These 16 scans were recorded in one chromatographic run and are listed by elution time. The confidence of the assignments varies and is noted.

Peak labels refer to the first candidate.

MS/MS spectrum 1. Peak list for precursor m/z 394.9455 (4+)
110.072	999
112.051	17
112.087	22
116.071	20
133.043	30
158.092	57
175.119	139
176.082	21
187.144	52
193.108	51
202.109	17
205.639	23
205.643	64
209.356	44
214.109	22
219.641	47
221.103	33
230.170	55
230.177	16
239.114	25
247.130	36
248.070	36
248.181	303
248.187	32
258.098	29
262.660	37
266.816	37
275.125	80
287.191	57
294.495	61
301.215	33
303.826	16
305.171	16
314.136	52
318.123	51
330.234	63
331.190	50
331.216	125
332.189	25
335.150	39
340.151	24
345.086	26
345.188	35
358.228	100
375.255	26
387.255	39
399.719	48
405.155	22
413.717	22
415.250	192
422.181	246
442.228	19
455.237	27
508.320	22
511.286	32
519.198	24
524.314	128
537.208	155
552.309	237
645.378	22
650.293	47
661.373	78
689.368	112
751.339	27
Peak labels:
| m/z | ion |
|---|---|
| 175.12 | y1 +R |
| 335.15 | y2 +C(+57.02) |
| 422.18 | y3 +S |
| 537.21 | y4 +D |
| 650.29 | y5 +L |
| 751.34 | y6 +T |
| 287.19 | b1 +(+229.16)-G |
| 358.23 | b2 +A |
| 415.25 | b3 +G |
| 552.31 | b4 +H |
| 689.37 | b5 +H |
| 345.19 | b5^2+ |
| 413.72 | b6^2+ +H |
| 158.09 | y1-17 |
| 318.12 | y2-17 |
| 405.16 | y3-17 |
| 519.20 | y4-18 |
| 455.24 | b7-18^2+ |
| 330.23 | a2 |
| 387.26 | a3 |
| 524.31 | a4 |
| 661.37 | a5 |
| 221.10 | int(HT-18) |
| 239.11 | int(HT) |
| 247.13 | int(HH-28) |
| 248.07 | int(SC(+57.02)) |
| 275.13 | int(HH) |
| 110.07 | imm(H) |
| 112.09 | imm(R-17) |
| 133.04 | imm(C(cam)) |
| 230.17 | tag ion |
Potential peptides:
#1 (+229.16)-GAGHHHTLDSC(+57.02)R	99%

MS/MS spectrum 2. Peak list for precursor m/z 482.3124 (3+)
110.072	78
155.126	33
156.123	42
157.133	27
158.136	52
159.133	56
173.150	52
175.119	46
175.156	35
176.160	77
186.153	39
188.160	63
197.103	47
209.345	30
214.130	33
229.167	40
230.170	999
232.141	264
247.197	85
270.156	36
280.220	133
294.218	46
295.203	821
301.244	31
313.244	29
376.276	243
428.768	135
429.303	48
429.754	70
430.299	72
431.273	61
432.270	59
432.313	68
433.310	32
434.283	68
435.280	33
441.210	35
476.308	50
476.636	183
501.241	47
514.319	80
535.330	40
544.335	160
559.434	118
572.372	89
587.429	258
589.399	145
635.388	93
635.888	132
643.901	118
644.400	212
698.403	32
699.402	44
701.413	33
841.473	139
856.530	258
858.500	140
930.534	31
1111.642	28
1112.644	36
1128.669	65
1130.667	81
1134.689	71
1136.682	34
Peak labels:
| m/z | ion |
|---|---|
| 376.28 | y1 +K(+229.16) |
| 589.40 | y3 +GR |
| 295.20 | y3^2+ |
| 858.50 | y6 +PGD |
| 429.75 | y6^2+ |
| 587.43 | b1 +(+229.16)-K(+229.16) |
| 294.22 | b1^2+ |
| 856.53 | b4 +PGD |
| 428.77 | b4^2+ |
| 535.33 | b6^2+ +GR |
| 572.37 | y3-17 |
| 841.47 | y6-17 |
| 559.43 | a1 |
| 476.31 | parent-18^3+ |
| 476.64 | parent-17^3+ |
| 214.13 | int(GR) |
| 230.17 | tag ion |
Potential peptides:
#1 (+229.16)-K(+229.16)PGDGRK(+229.16)	60%

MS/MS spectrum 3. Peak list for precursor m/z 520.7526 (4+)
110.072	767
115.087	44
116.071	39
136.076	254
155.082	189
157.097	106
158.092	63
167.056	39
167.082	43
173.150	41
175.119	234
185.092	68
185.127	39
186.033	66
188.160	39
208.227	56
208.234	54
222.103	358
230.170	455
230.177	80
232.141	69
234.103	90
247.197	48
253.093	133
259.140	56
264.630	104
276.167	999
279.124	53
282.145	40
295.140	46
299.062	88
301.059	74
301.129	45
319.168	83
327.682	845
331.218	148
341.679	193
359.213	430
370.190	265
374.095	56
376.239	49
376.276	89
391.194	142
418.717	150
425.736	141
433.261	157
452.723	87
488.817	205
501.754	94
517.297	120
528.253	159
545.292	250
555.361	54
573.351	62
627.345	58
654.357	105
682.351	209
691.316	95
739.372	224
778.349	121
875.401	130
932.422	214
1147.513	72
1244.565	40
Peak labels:
| m/z | ion |
|---|---|
| 175.12 | y1 +R |
| 276.17 | y2 +T |
| 391.19 | y3 +D |
| 528.25 | y4 +H |
| 264.63 | y4^2+ |
| 691.32 | y5 +Y |
| 778.35 | y6 +S |
| 875.40 | y7 +P |
| 932.42 | y8 +G |
| 1147.51 | y10 +SQ |
| 1244.57 | y11 +P |
| 359.21 | b1 +(+229.16)-E |
| 545.29 | b2 +W |
| 682.35 | b3 +H |
| 341.68 | b3^2+ |
| 739.37 | b4 +G |
| 370.19 | b4^2+ |
| 418.72 | b5^2+ +P |
| 158.09 | y1-17 |
| 259.14 | y2-17 |
| 501.75 | b7-18^2+ |
| 331.22 | a1 |
| 517.30 | a2 |
| 654.36 | a3 |
| 155.08 | int(GP) |
| 157.10 | int(PS-28) |
| 167.08 | int(PS-18) |
| 185.09 | int(PS) |
| 253.09 | int(HD) |
| 282.15 | int(PPS) |
| 301.13 | int(YH) |
| 110.07 | imm(H) |
| 136.08 | imm(Y) |
| 230.17 | tag ion |
Potential peptides:
#1 (+229.16)-EWHGPPSQGPSYHDTR	99%

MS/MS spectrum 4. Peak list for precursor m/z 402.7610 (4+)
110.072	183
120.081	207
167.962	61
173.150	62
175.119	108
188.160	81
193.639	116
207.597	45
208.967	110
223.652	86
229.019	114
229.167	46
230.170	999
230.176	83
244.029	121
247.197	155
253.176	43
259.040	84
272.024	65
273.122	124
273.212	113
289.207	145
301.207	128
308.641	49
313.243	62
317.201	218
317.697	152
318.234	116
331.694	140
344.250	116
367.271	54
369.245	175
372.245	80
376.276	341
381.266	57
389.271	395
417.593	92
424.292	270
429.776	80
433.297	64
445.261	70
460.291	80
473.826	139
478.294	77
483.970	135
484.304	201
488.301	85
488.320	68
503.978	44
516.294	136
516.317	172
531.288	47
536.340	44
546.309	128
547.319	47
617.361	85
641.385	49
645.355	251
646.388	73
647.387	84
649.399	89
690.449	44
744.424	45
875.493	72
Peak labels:
| m/z | ion |
|---|---|
| 376.28 | y1 +K(+229.16) |
| 367.27 | y2^2+ +K(+229.16) |
| 424.29 | y3^2+ +N |
| 473.83 | y4^2+ +V |
| 193.64 | b1^2+ +(+229.16)-R |
| 331.69 | b3^2+ +FE |
| 875.49 | b5 +VN |
| 516.32 | b2-17 |
| 645.36 | b3-17 |
| 744.42 | b4-17 |
| 120.08 | imm(F) |
| 230.17 | tag ion |
Potential peptides:
#1 (+229.16)-RFEVNK(+229.16)K(+229.16)	99%

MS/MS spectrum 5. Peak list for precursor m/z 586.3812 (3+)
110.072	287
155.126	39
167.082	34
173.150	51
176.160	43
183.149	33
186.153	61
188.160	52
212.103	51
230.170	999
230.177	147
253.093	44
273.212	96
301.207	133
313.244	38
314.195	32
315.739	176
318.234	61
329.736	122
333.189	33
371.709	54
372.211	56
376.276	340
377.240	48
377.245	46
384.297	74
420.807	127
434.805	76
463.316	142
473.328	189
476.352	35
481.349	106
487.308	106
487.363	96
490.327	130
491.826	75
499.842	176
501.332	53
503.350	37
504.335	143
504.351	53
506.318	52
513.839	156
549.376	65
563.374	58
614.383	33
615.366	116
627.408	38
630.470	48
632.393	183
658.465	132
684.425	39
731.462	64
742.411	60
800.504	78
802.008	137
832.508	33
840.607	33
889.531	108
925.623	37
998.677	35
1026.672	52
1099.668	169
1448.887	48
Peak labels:
| m/z | ion |
|---|---|
| 376.28 | y1 +K(+229.16) |
| 504.34 | y2 +Q |
| 632.39 | y3 +Q |
| 731.46 | y4 +V |
| 832.51 | y5 +T |
| 889.53 | y6 +G |
| 1099.67 | y8 +PL |
| 301.21 | b1 +(+229.16)-A |
| 658.47 | b2 +K(+229.16) |
| 329.74 | b2^2+ |
| 434.81 | b4^2+ +PL |
| 925.62 | b5 +G |
| 463.32 | b5^2+ |
| 1026.67 | b6 +T |
| 513.84 | b6^2+ |
| 563.37 | b7^2+ +V |
| 627.41 | b8^2+ +Q |
| 487.31 | y2-17 |
| 614.38 | y3-18 |
| 615.37 | y3-17 |
| 273.21 | a1 |
| 630.47 | a2 |
| 998.68 | a6 |
| 230.17 | tag ion |
Potential peptides:
#1 (+229.16)-AK(+229.16)PLGTVQQK(+229.16)	99%

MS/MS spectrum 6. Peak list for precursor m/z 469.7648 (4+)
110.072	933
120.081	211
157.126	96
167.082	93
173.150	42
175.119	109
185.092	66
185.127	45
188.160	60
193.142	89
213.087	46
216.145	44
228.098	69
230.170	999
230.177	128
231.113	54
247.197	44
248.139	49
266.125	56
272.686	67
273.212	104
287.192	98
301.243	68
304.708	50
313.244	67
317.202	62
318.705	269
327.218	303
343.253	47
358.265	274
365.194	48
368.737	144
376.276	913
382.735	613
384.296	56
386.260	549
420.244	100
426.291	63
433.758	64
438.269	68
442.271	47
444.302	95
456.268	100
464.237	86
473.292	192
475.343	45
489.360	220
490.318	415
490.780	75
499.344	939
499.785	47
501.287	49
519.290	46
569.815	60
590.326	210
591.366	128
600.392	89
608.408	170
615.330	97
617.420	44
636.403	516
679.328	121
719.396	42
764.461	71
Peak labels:
| m/z | ion |
|---|---|
| 376.28 | y1 +K(+229.16) |
| 490.32 | y2 +N |
| 591.37 | y3 +T |
| 287.19 | b1 +(+229.16)-G |
| 386.26 | b2 +V |
| 499.34 | b3 +L |
| 636.40 | b4 +H |
| 318.71 | b4^2+ |
| 764.46 | b5 +Q |
| 382.74 | b5^2+ |
| 456.27 | b6^2+ +F |
| 499.79 | b7^2+ +S |
| 473.29 | y2-17 |
| 490.78 | b7-18^2+ |
| 519.29 | b8-18^2+ |
| 569.82 | b9-18^2+ |
| 358.27 | a2 |
| 608.41 | a4 |
| 266.13 | int(HQ) |
| 110.07 | imm(H) |
| 120.08 | imm(F) |
| 230.17 | tag ion |
Potential peptides:
#1 (+229.16)-GVLHQFSGTETNK(+229.16)	99%

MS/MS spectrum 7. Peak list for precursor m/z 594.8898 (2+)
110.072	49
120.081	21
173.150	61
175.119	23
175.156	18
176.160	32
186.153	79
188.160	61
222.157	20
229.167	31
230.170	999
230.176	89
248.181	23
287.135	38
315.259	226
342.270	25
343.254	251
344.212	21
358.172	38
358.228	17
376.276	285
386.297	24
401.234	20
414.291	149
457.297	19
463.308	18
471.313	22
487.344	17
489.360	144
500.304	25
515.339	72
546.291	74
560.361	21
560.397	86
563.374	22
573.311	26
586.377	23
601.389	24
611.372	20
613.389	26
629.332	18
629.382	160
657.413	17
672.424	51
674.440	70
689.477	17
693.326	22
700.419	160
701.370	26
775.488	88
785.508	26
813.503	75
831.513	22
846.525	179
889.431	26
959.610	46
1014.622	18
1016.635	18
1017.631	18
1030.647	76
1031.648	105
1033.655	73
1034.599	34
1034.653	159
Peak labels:
| m/z | ion |
|---|---|
| 376.28 | y1 +K(+229.16) |
| 489.36 | y2 +L |
| 560.40 | y3 +A |
| 674.44 | y4 +N |
| 775.49 | y5 +T |
| 846.53 | y6 +A |
| 343.25 | b1 +(+229.16)-I |
| 414.29 | b2 +A |
| 515.34 | b3 +T |
| 629.38 | b4 +N |
| 700.42 | b5 +A |
| 813.50 | b6 +L |
| 657.41 | y4-17 |
| 611.37 | b4-18 |
| 315.26 | a1 |
| 386.30 | a2 |
| 487.34 | a3 |
| 601.39 | a4 |
| 672.42 | a5 |
| 785.51 | a6 |
| 586.38 | parent-17^2+ |
| 287.14 | int(ATN) |
| 358.17 | int(ATNA) |
| 230.17 | tag ion |
Potential peptides:
#1 (+229.16)-IATNALK(+229.16)	99%
Looks chimeric with: (+229.16)-MGQM(+15.99)AMGGAMGINNR (3+, m/z 595.28): y1 175.12, b3 546.29, y5 573.31, b4 693.33, y9 889.43

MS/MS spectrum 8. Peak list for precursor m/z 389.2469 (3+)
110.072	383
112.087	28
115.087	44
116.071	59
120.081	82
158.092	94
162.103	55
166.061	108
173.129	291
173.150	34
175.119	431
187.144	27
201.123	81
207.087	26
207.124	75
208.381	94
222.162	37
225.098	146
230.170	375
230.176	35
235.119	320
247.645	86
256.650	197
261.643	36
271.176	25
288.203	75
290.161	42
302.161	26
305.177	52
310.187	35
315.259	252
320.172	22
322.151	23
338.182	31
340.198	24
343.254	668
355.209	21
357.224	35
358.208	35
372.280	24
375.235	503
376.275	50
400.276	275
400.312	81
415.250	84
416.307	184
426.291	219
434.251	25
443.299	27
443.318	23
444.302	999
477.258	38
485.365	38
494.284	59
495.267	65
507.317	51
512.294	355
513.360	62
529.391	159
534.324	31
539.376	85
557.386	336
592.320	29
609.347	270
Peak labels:
| m/z | ion |
|---|---|
| 175.12 | y1 +R |
| 288.20 | y2 +I |
| 375.24 | y3 +S |
| 512.29 | y4 +H |
| 256.65 | y4^2+ |
| 609.35 | y5 +P |
| 305.18 | y5^2+ |
| 343.25 | b1 +(+229.16)-L |
| 444.30 | b2 +T |
| 557.39 | b3 +L |
| 158.09 | y1-17 |
| 271.18 | y2-17 |
| 357.22 | y3-18 |
| 358.21 | y3-17 |
| 494.28 | y4-18 |
| 495.27 | y4-17 |
| 247.65 | y4-18^2+ |
| 592.32 | y5-17 |
| 426.29 | b2-18 |
| 539.38 | b3-18 |
| 315.26 | a1 |
| 416.31 | a2 |
| 529.39 | a3 |
| 173.13 | int(SI-28) |
| 201.12 | int(SI) |
| 207.09 | int(HS-18) |
| 207.12 | int(PH-28) |
| 225.10 | int(HS) |
| 235.12 | int(PH) |
| 320.17 | int(HSI-18) |
| 322.15 | int(PHS) |
| 338.18 | int(HSI) |
| 110.07 | imm(H) |
| 112.09 | imm(R-17) |
| 230.17 | tag ion |
Potential peptides:
#1 (+229.16)-LTLPHSIR	99%

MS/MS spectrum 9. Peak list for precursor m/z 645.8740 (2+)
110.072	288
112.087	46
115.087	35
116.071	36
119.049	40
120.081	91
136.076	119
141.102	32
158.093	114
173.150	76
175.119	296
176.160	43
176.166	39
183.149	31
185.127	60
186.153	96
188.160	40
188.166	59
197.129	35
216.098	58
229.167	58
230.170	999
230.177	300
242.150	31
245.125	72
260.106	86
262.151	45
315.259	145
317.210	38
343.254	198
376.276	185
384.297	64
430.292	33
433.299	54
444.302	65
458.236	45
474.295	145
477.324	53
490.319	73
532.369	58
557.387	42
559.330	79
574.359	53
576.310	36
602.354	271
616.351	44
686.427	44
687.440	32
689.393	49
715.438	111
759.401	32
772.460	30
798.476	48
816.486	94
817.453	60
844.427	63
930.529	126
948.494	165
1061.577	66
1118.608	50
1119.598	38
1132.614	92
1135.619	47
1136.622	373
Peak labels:
| m/z | ion |
|---|---|
| 175.12 | y1 +R |
| 262.15 | y2 +S |
| 576.31 | y5 +TNV |
| 689.39 | y6 +L |
| 817.45 | y7 +Q |
| 948.49 | y8 +M |
| 343.25 | b1 +(+229.16)-L |
| 474.30 | b2 +M |
| 602.35 | b3 +Q |
| 715.44 | b4 +L |
| 816.49 | b5 +T |
| 930.53 | b6 +N |
| 158.09 | y1-17 |
| 245.13 | y2-17 |
| 458.24 | y4-17 |
| 798.48 | b5-18 |
| 315.26 | a1 |
| 574.36 | a3 |
| 687.44 | a4 |
| 112.09 | imm(R-17) |
| 230.17 | tag ion |
Potential peptides:
#1 (+229.16)-LMQLTNVSR	99%

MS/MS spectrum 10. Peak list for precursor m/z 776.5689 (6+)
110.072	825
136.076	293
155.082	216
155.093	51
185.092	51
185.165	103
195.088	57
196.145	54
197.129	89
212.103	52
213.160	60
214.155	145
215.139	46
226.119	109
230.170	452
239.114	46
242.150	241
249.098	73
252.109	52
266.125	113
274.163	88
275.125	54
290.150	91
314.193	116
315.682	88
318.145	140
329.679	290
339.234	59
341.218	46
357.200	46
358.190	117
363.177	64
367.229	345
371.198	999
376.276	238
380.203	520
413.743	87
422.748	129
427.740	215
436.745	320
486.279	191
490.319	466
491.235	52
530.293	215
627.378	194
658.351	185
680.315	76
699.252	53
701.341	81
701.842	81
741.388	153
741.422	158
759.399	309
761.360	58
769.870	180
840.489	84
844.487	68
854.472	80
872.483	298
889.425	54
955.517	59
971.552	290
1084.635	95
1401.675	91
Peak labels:
| m/z | ion |
|---|---|
| 376.28 | y1 +K(+229.16) |
| 490.32 | y2 +N |
| 627.38 | y3 +H |
| 314.19 | y3^2+ |
| 741.42 | y4 +N |
| 840.49 | y5 +V |
| 955.52 | y6 +D |
| 1401.68 | y10 |
| 701.34 | y10^2+ |
| 769.87 | y11^2+ +H |
| 367.23 | b1 +(+229.16)-H |
| 530.29 | b2 +Y |
| 658.35 | b3 +Q |
| 329.68 | b3^2+ |
| 759.40 | b4 +T |
| 380.20 | b4^2+ |
| 872.48 | b5 +L |
| 436.75 | b5^2+ |
| 971.55 | b6 +V |
| 486.28 | b6^2+ |
| 1084.64 | b7 +I |
| 761.36 | y11-17^2+ |
| 741.39 | b4-18 |
| 371.20 | b4-18^2+ |
| 854.47 | b5-18 |
| 427.74 | b5-18^2+ |
| 339.23 | a1 |
| 844.49 | a5 |
| 155.08 | int(PG) |
| 185.17 | int(LV-28) |
| 195.09 | int(HG) |
| 197.13 | int(TL-18) |
| 213.16 | int(LV) |
| 214.16 | int(IQ-28) |
| 215.14 | int(TL) |
| 226.12 | int(PQ) |
| 239.11 | int(TH) |
| 242.15 | int(IQ) |
| 252.11 | int(NH) |
| 266.13 | int(QH) |
| 275.13 | int(HH) |
| 318.15 | int(PGY) |
| 341.22 | int(VIQ) |
| 363.18 | int(PQH) |
| 491.24 | int(PQHQ) |
| 680.32 | int(PGYPQH) |
| 110.07 | imm(H) |
| 136.08 | imm(Y) |
| 230.17 | tag ion |
| 701.84 | y10^2+ 13C |
Potential peptides:
#1 (+229.16)-HYQTLVIQLPGYPQHQTVTTTEITHHGTC(+57.02)QDVNHNK(+229.16)	90%

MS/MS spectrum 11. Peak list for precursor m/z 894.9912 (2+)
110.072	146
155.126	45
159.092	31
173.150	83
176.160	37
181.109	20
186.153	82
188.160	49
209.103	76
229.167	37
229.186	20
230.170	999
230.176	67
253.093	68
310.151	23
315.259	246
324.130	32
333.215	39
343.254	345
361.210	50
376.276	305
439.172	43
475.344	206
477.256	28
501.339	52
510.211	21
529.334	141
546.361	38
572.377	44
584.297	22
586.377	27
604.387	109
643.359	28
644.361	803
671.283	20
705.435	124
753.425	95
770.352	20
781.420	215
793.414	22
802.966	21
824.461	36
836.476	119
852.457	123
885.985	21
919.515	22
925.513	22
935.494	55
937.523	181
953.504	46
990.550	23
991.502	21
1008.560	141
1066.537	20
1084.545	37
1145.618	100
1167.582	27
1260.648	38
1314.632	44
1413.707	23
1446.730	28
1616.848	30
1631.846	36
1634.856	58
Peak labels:
| m/z | ion |
|---|---|
| 376.28 | y1 +K(+229.16) |
| 475.34 | y2 +V |
| 604.39 | y3 +E |
| 705.44 | y4 +T |
| 836.48 | y5 +M |
| 937.52 | y6 +T |
| 1008.56 | y7 +A |
| 1145.62 | y8 +H |
| 1260.65 | y9 +D |
| 1446.73 | y10 +W |
| 343.25 | b1 +(+229.16)-L |
| 529.33 | b2 +W |
| 644.36 | b3 +D |
| 781.42 | b4 +H |
| 852.46 | b5 +A |
| 953.50 | b6 +T |
| 477.26 | b6^2+ |
| 1084.55 | b7 +M |
| 1314.63 | b9 +TE |
| 1413.71 | b10 +V |
| 586.38 | y3-18 |
| 919.52 | y6-18 |
| 990.55 | y7-18 |
| 935.49 | b6-18 |
| 1066.54 | b7-18 |
| 1167.58 | b8-18 |
| 584.30 | b8-18^2+ |
| 315.26 | a1 |
| 501.34 | a2 |
| 753.43 | a4 |
| 824.46 | a5 |
| 925.51 | a6 |
| 885.99 | parent-18^2+ |
| 181.11 | int(HA-28) |
| 209.10 | int(HA) |
| 253.09 | int(DH) |
| 310.15 | int(HAT) |
| 324.13 | int(DHA) |
| 439.17 | int(WDH) |
| 510.21 | int(WDHA) |
| 110.07 | imm(H) |
| 159.09 | imm(W) |
| 230.17 | tag ion |
Potential peptides:
#1 (+229.16)-LWDHATMTEVK(+229.16)	99%

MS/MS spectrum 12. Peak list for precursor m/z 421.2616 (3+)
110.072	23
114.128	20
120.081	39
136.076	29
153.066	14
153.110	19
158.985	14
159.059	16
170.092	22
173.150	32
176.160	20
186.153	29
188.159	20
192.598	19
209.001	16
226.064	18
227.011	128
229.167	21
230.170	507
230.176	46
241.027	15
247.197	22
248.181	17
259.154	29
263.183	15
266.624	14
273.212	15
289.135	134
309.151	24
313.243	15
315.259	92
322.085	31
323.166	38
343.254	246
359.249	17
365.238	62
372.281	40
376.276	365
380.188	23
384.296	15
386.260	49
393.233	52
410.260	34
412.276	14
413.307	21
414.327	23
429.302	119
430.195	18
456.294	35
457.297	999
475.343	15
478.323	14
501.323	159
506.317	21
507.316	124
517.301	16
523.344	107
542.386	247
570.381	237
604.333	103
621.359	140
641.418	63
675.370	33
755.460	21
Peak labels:
| m/z | ion |
|---|---|
| 376.28 | y1 +K(+229.16) |
| 507.32 | y2 +M |
| 621.36 | y3 +N |
| 343.25 | b1 +(+229.16)-L |
| 457.30 | b2 +N |
| 570.38 | b3 +I |
| 641.42 | b4 +A |
| 755.46 | b5 +N |
| 359.25 | y1-17 |
| 604.33 | y3-17 |
| 675.37 | y4-17 |
| 315.26 | a1 |
| 429.30 | a2 |
| 542.39 | a3 |
| 230.17 | tag ion |
Potential peptides:
#1 (+229.16)-LNIANMK(+229.16)	99%

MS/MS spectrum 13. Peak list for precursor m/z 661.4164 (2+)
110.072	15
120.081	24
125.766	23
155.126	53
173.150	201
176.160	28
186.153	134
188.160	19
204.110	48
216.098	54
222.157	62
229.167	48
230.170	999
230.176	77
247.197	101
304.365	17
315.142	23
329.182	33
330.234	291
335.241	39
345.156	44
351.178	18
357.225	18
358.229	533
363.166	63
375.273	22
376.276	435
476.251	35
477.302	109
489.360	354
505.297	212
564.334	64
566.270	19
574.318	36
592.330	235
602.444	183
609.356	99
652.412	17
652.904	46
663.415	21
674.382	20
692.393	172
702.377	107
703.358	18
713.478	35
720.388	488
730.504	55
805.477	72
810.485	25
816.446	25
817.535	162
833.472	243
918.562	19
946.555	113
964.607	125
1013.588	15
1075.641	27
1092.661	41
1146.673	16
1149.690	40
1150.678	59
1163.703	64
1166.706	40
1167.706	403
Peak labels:
| m/z | ion |
|---|---|
| 376.28 | y1 +K(+229.16) |
| 489.36 | y2 +L |
| 602.44 | y3 +I |
| 730.50 | y4 +Q |
| 817.54 | y5 +S |
| 964.61 | y6 +F |
| 358.23 | b1 +(+229.16)-Q |
| 505.30 | b2 +F |
| 592.33 | b3 +S |
| 720.39 | b4 +Q |
| 833.47 | b5 +I |
| 946.56 | b6 +L |
| 713.48 | y4-17 |
| 574.32 | b3-18 |
| 702.38 | b4-18 |
| 703.36 | b4-17 |
| 816.45 | b5-17 |
| 330.23 | a1 |
| 477.30 | a2 |
| 564.33 | a3 |
| 692.39 | a4 |
| 805.48 | a5 |
| 918.56 | a6 |
| 652.41 | parent-18^2+ |
| 652.90 | parent-17^2+ |
| 216.10 | int(SQ) |
| 329.18 | int(SQI) |
| 345.16 | int(FSQ-18) |
| 363.17 | int(FSQ) |
| 476.25 | int(FSQI) |
| 120.08 | imm(F) |
| 230.17 | tag ion |
Potential peptides:
#1 (+229.16)-QFSQILK(+229.16)	99%

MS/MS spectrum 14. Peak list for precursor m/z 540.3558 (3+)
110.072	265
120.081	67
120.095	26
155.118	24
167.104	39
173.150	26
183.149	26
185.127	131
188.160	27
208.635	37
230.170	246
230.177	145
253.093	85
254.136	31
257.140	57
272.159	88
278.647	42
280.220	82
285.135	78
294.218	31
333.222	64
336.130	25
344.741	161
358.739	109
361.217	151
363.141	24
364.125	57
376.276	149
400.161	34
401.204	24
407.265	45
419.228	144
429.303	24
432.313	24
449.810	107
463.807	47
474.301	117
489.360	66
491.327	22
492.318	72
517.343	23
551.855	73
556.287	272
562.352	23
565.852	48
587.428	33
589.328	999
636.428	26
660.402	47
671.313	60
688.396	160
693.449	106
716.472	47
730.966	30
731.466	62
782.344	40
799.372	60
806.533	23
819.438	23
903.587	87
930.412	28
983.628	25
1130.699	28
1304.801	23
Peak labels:
| m/z | ion |
|---|---|
| 376.28 | y1 +K(+229.16) |
| 489.36 | y2 +L |
| 903.59 | y6 |
| 587.43 | b1 +(+229.16)-K(+229.16) |
| 294.22 | b1^2+ |
| 716.47 | b2 +E |
| 358.74 | b2^2+ |
| 1130.70 | b6 |
| 565.85 | b6^2+ |
| 230.17 | tag ion |
Potential peptides:
#1 (+229.16)-K(+229.16)EIMLGLK(+229.16)	85%

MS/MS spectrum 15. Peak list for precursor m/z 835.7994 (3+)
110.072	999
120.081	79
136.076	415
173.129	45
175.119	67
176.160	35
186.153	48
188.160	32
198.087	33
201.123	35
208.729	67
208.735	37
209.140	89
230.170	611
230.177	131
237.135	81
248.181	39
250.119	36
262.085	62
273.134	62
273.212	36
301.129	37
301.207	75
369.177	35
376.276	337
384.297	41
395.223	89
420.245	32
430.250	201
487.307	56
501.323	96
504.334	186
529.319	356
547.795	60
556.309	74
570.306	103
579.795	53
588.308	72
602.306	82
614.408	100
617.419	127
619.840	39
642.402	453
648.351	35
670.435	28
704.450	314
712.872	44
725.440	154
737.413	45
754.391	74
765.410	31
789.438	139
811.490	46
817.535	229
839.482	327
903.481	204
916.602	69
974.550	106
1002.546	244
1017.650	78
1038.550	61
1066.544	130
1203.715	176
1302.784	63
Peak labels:
| m/z | ion |
|---|---|
| 376.28 | y1 +K(+229.16) |
| 504.33 | y2 +Q |
| 617.42 | y3 +L |
| 704.45 | y4 +S |
| 817.54 | y5 +L |
| 916.60 | y6 +V |
| 1017.65 | y7 +T |
| 1203.72 | y9 +GE |
| 1302.78 | y10 +V |
| 301.21 | b1 +(+229.16)-A |
| 430.25 | b2 +E |
| 529.32 | b3 +V |
| 642.40 | b4 +I |
| 789.44 | b5 +M(+15.99) |
| 903.48 | b6 +N |
| 1066.54 | b7 +Y |
| 602.31 | b8^2+ +H |
| 487.31 | y2-17 |
| 725.44 | b5-64 |
| 839.48 | b6-64 |
| 1002.55 | b7-64 |
| 273.21 | a1 |
| 501.32 | a3 |
| 614.41 | a4 |
| 1038.55 | a7 |
| 173.13 | int(TV-28) |
| 201.12 | int(TV) |
| 209.14 | int(HV-28) |
| 237.14 | int(HV) |
| 262.09 | int(M(+15.99)N) |
| 273.13 | int(YH-28) |
| 301.13 | int(YH) |
| 110.07 | imm(H) |
| 136.08 | imm(Y) |
| 230.17 | tag ion |
Potential peptides:
#1 (+229.16)-AEVIM(+15.99)NYHVGETVLSLQK(+229.16)	99%

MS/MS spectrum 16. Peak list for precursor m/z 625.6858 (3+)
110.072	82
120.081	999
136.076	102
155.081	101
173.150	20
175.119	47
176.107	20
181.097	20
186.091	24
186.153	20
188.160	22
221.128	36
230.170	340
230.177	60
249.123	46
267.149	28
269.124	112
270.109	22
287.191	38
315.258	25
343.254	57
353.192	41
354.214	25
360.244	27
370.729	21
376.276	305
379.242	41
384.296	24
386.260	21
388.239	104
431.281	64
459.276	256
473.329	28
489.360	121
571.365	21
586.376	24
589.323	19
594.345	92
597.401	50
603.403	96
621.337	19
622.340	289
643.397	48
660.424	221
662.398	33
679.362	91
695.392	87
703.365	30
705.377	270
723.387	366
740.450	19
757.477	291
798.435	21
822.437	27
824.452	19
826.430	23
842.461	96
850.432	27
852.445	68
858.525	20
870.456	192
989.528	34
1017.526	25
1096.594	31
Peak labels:
| m/z | ion |
|---|---|
| 376.28 | y1 +K(+229.16) |
| 489.36 | y2 +L |
| 603.40 | y3 +N |
| 660.42 | y4 +G |
| 757.48 | y5 +P |
| 379.24 | y5^2+ |
| 858.53 | y6 +T |
| 287.19 | b1 +(+229.16)-G |
| 388.24 | b2 +T |
| 459.28 | b3 +A |
| 622.34 | b4 +Y |
| 723.39 | b5 +T |
| 870.46 | b6 +F |
| 1017.53 | b7 +F |
| 586.38 | y3-17 |
| 643.40 | y4-17 |
| 740.45 | y5-17 |
| 370.73 | y5-17^2+ |
| 705.38 | b5-18 |
| 852.45 | b6-18 |
| 360.24 | a2 |
| 431.28 | a3 |
| 594.35 | a4 |
| 695.39 | a5 |
| 842.46 | a6 |
| 989.53 | a7 |
| 155.08 | int(PG) |
| 221.13 | int(TF-28) |
| 249.12 | int(TF) |
| 269.12 | int(PGN) |
| 120.08 | imm(F) |
| 136.08 | imm(Y) |
| 230.17 | tag ion |
Potential peptides:
#1 (+229.16)-GTAYTFFTPGNLK(+229.16)	99%

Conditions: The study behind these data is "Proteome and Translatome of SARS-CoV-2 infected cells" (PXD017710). Organism(s): Homo sapiens. Recorded for this sample: run type: fraction series; material: cells; fraction: 7. Enzymatic digestion was performed using trypsin. Instrument used: Q Exactive HF. Fragmentation used: HCD.